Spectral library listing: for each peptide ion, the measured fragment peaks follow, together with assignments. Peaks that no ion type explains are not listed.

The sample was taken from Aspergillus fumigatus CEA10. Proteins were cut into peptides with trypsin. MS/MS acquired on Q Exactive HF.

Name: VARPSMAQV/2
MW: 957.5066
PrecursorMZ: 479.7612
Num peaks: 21
143.118 4 a2
200.103 16 internal AQ
228.134 39 y2-H2O
229.117 34 y2-NH3
246.145 8 y2
299.216 4 a3
300.156 5 y3-NH3
316.130 5 internal PSM
321.675 6 b6++
327.214 41 b3
357.190 8 b7++
493.288 10 b5-H2O
511.300 45 b5
614.344 61 a6
642.339 100 b6
685.380 90 a7
713.376 81 b7
788.403 4 y7
813.439 24 a8
841.432 25 b8
859.440 5 y8
Est. probability: 99%

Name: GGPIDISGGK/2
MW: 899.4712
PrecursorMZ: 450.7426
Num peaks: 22
127.087 10 internal GP-CO
129.102 24 y1-H2O
130.086 10 y1-NH3
147.113 15 y1
155.081 11 internal GP
183.149 100 internal PI-CO
186.123 8 y2-H2O
201.123 13 internal IS
204.134 17 y2
211.144 13 internal PI
212.103 25 b3
229.118 7 internal ID
261.155 28 y3
326.170 19 internal PID
330.177 4 y4-H2O
348.188 56 y4
393.722 2 y8++
461.272 33 y5
558.288 3 y6-H2O
576.299 91 y6
689.382 47 y7
786.431 5 y8
Est. probability: 99%

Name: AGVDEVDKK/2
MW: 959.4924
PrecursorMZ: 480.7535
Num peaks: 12
129.066 23 b2
129.102 100 y1-H2O
130.086 13 y1-NH3
147.113 20 y1
257.196 13 y2-H2O
272.124 13 internal GVD
275.208 45 y2
344.148 14 internal VDE
390.233 19 y3
489.296 17 y4
618.346 13 y5
733.372 56 y6
Est. probability: 99%

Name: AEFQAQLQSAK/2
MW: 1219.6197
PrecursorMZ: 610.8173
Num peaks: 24
120.081 100 Imm-F
129.103 11 y1-H2O
130.087 7 y1-NH3
147.113 15 y1
173.092 54 a2
201.087 58 b2
218.150 11 y2
287.135 5 internal QSA
305.182 32 y3
313.187 6 internal AQL
328.161 7 internal QAQ
347.172 6 internal FQA
348.155 5 b3
415.233 7 y4-H2O
416.213 14 y4-NH3
428.237 7 y8-H2O++
433.243 18 y4
546.326 26 y5
657.361 12 y6-NH3
674.384 14 y6
745.420 61 y7
856.455 19 y8-NH3
873.474 15 y8
1020.555 13 y9
Est. probability: 99%

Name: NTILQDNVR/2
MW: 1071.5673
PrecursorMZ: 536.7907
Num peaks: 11
175.119 39 y1
188.103 34 a2
198.087 37 b2-H2O
216.097 40 b2
311.170 24 b3-H2O
388.229 34 y3
503.260 30 y4
614.287 18 y5-NH3
631.315 62 y5
744.400 100 y6
857.483 36 y7
Est. probability: 99%